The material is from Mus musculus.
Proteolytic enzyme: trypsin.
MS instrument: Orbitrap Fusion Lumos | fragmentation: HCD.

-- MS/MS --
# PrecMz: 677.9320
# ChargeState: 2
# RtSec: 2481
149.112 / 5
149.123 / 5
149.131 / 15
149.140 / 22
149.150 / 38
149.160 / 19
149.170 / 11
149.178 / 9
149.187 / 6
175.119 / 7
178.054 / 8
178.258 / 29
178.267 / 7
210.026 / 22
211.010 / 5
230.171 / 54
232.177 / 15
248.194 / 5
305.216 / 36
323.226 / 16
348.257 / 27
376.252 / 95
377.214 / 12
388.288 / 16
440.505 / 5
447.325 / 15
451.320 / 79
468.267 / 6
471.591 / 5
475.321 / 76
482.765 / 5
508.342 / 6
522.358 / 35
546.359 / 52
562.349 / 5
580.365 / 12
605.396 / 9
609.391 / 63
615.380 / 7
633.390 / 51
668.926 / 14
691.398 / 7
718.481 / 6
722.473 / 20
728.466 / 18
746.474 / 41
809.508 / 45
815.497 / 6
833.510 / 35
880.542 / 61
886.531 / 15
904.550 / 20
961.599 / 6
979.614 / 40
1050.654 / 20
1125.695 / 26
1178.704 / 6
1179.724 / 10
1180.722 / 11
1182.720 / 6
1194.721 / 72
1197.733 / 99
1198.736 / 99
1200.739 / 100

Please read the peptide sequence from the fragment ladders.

The precursor, m/z 677.9320 with charge state 2+, has neutral mass 1353.849 Da.

Series: y; read from: C-terminus; start: water plus a proton (19.018):
y1 451.320: +432.302 = K(+304.21)
y2 522.358: +71.038 = A
y3 609.391: +87.033 = S
y4 722.473: +113.082 = L/I
y5 809.508: +87.035 = S
y6 880.542: +71.034 = A
y7 979.614: +99.072 = V
End of the y ladder to MH+: 375.24 = A with the terminal +304.21

b-ion ladder, read starting at the N-terminus, from a single proton (1.007):
b1 376.252: +375.245 = A with the terminal +304.21
b2 475.321: +99.069 = V
b3 546.359: +71.038 = A
b4 633.390: +87.031 = S
b5 746.474: +113.084 = L/I
b6 833.510: +87.036 = S
b7 904.550: +71.040 = A
The last b ion falls 432.30 short of MH+ minus water, which corresponds to K(+304.21)

The sequence assigned to this spectrum is [+304.2071]-AVASLSAK[+304.2071], and its computed mass is 1353.848 Da. These steps cannot tell L from I.

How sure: almost certain
Matched peaks: 305.216 whole tag, 348.257 a1, 376.252 b1, 447.325 a2, 451.320 y1, 475.321 b2, 522.358 y2, 546.359 b3, 605.396 a4, 609.391 y3, 615.380 b4-H2O, 633.390 b4, 668.926 p-H2O++, 718.481 a5, 722.473 y4, 728.466 b5-H2O, 746.474 b5, 809.508 y5, 815.497 b6-H2O, 833.510 b6, 880.542 y6, 886.531 b7-H2O, 904.550 b7, 961.599 y7-H2O, 979.614 y7